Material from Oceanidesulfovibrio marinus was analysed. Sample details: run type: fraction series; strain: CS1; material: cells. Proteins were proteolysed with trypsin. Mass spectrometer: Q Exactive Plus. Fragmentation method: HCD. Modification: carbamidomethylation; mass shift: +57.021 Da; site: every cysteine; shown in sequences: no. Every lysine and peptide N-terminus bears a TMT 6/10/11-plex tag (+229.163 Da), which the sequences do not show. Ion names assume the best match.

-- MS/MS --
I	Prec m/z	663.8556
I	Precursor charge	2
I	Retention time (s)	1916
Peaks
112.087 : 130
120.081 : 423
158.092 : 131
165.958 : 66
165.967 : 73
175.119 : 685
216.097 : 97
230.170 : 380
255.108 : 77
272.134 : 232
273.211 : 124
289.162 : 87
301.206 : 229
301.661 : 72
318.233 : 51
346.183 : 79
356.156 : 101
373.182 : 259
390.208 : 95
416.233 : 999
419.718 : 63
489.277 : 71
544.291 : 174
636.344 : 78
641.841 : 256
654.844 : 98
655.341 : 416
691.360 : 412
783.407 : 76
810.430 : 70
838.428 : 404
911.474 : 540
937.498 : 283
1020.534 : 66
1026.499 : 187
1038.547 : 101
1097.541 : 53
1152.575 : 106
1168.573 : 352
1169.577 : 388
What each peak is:
112.087 → immonium R-NH3
120.081 → immonium F
158.092 → y1-NH3
175.119 → y1
216.097 → int TN
230.170 → tag ion
272.134 → y2-NH3
273.211 → a1
289.162 → y2
301.206 → b1
373.182 → y3-NH3
390.208 → y3
416.233 → b2
489.277 → y4
544.291 → b3
636.344 → y5
654.844 → precursor-H2O 2+
655.341 → precursor-NH3 2+
691.360 → b4
783.407 → y6
810.430 → a5
838.428 → b5
911.474 → y7
937.498 → b6
1020.534 → b7-H2O
1026.499 → y8
1038.547 → b7
Possible peptides: {"ADQFFVTNR": 0.99}
Mods: only the fixed ones
Elemental formula: C57[13C]4H92N15[15N]O17
Calculated mass: 1325.6931 Da
Explained intensity: 80%
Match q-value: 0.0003
Protein: Small ribosomal subunit protein uS2 (rpsB, A0A6P1ZKW0)
Position in protein: 87-95
Organism: Oceanidesulfovibrio marinus